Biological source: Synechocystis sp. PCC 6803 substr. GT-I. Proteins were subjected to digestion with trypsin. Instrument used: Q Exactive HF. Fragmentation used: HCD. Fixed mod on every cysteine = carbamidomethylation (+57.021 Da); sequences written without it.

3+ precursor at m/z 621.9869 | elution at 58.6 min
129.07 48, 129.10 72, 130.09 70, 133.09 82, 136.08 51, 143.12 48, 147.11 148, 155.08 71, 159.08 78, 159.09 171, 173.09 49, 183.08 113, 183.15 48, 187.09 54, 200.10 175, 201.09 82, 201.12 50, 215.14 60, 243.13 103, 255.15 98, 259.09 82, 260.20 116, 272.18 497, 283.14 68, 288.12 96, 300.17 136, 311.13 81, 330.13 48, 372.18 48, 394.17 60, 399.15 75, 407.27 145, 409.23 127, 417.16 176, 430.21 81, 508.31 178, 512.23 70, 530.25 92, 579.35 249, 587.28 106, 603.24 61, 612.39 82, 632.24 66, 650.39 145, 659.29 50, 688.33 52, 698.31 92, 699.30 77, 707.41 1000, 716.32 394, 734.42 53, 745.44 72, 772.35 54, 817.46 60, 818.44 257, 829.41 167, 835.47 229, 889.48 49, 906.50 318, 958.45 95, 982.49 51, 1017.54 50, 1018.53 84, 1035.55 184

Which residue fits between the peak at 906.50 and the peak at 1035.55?
Gap of 129.05 observed, consistent with residue mass 129.04 for glutamate (E).

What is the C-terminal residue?
That is lysine (K).

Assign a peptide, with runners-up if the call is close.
{"WISAEEIEAQGAATFLK": "99%"}

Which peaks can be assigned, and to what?
internal-GA = 129.07, y1-H2O+ = 129.10, y1-NH3+ = 130.09, y1+ = 147.11, internal-AT-H2O = 155.08, internal-SA = 159.08, imm(W) = 159.09, internal-AT = 173.09, internal-AE-H2O = 183.08, internal-AQ = 200.10, internal-AE = 201.09, internal-IS = 201.12, internal-EI-CO = 215.14, internal-EI = 243.13, internal-EE = 259.09, y2+ = 260.20, a2+ = 272.18, internal-SAE = 288.12, b2+ = 300.17, internal-AEE = 330.13, internal-EEI = 372.18, y3+ = 407.27, y8-H2O++ = 409.23, internal-SAEE = 417.16, y4+ = 508.31, y5+ = 579.35, b5+ = 587.28, y6+ = 650.39, a6+ = 688.33, b6-H2O+ = 698.31, y7+ = 707.41, b6+ = 716.32, y8-H2O+ = 817.46, y8-NH3+ = 818.44, b7+ = 829.41, y8+ = 835.47, y9-NH3+ = 889.48, y9+ = 906.50, b8+ = 958.45, y10-H2O+ = 1017.54, y10-NH3+ = 1018.53, y10+ = 1035.55

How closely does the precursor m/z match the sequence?
Expected m/z 621.9878; deviation -1.4 ppm.